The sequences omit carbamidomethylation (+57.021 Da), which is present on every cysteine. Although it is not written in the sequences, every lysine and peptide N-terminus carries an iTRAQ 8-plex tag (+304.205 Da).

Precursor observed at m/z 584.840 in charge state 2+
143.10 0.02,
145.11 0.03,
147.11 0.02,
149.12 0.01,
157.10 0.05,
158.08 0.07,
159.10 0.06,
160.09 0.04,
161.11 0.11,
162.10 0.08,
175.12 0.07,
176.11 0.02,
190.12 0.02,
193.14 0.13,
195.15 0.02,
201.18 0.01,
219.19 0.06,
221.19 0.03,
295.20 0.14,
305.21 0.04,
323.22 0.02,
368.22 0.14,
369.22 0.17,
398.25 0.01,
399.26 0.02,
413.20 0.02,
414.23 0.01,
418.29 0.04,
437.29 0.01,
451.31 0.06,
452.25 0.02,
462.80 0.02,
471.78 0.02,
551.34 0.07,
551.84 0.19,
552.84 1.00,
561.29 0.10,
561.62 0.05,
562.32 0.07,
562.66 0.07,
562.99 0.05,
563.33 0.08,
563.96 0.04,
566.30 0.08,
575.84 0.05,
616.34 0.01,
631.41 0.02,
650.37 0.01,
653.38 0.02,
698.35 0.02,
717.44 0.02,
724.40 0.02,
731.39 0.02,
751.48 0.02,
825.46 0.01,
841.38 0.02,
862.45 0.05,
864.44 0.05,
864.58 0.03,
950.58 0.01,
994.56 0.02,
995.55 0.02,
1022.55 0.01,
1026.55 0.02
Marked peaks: 175.12 (y1+ +R), 717.44 (y6+), 452.25 (b1+ +M(ox)), 994.56 (b6+), 864.44 (b5-NH3+), 552.84 (parent-CH4SO++), 575.84 (parent-H2O++), 305.21 (tag ion)
Possible sequences: {"M(ox)SLQTLR": "85%"}
Molecular formula: C42[13C]7H89N14[15N]O15S
Monoisotopic mass: 1167.6588 Da
Backbone bonds with an ion: 2 of 6
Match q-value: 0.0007
Source protein: Nudix hydrolase domain-containing protein (PTTT1_LOCUS28320, A0A8J9SYB0)
Precursor neutral mass: 1167.665 Da

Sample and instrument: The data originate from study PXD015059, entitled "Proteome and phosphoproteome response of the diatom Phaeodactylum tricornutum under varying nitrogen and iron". Material from Phaeodactylum tricornutum was analysed. The sample: material: cells. The protein sample was treated with trypsin for digestion. Tandem mass spectra were obtained on LTQ Orbitrap Velos.